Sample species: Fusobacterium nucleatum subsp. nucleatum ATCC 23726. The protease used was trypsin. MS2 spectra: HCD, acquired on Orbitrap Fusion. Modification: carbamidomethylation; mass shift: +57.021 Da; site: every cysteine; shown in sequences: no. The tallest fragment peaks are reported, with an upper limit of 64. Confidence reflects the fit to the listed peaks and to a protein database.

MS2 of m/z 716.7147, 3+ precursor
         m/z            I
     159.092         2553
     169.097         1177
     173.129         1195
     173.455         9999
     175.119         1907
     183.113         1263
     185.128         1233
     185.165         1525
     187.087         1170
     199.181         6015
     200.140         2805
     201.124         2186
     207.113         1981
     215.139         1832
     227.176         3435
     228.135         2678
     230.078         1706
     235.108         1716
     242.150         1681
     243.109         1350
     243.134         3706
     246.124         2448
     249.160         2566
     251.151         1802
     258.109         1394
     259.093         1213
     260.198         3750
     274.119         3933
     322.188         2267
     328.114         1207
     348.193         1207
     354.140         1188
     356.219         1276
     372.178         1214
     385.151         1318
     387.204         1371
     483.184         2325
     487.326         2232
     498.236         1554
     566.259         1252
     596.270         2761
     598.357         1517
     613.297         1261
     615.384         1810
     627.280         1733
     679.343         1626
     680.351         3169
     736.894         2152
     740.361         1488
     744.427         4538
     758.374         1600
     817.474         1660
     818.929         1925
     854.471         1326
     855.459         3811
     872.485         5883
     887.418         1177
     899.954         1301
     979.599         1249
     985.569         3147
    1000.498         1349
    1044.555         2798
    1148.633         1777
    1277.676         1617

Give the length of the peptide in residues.
It contains 17 residues.

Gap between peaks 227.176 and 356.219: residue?
Peak-to-peak difference 129.043; matches glutamate (E), residue mass 129.043.

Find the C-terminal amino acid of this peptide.
Lysine, symbol K.

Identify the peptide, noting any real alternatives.
1. ILEESWLEYLQEQNILK (0.99)

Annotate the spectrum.
159.092 (immonium W), 199.181 (a_2), 227.176 (b_2), 260.198 (y_2), 356.219 (b_3), 372.178 (internal LEE), 387.204 (internal SWL), 487.326 (y_4), 598.357 (y_5-NH3), 615.384 (y_5), 740.361 (b_6-H2O), 744.427 (y_6), 758.374 (b_6), 854.471 (y_7-H2O), 855.459 (y_7-NH3), 872.485 (y_7), 985.569 (y_8), 1000.498 (b_8), 1148.633 (y_9), 1277.676 (y_10)

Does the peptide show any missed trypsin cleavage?
None present.